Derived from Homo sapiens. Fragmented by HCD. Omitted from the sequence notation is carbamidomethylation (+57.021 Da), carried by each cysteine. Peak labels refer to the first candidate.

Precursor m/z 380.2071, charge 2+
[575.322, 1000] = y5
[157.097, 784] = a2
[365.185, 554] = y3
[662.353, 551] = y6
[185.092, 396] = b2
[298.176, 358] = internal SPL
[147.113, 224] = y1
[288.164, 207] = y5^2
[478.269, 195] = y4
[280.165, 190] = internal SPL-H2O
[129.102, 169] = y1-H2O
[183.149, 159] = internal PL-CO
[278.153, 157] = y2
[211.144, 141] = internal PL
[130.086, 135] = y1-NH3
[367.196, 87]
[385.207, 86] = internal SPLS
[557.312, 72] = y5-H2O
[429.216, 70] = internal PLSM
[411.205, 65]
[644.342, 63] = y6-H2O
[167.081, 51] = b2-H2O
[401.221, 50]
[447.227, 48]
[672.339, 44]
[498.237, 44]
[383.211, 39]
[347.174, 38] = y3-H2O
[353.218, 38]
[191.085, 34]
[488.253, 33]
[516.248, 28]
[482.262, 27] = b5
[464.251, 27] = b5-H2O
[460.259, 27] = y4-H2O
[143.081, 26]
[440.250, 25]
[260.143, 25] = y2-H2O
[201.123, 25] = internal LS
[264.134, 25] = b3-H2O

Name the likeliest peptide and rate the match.
PSPLSMK (99%)

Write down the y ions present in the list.
y1, y2, y3, y4, y5 and y6.

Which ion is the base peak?
The ion y5 accounts for m/z 575.322: the last 5 residues (PLSMK), charge 1+.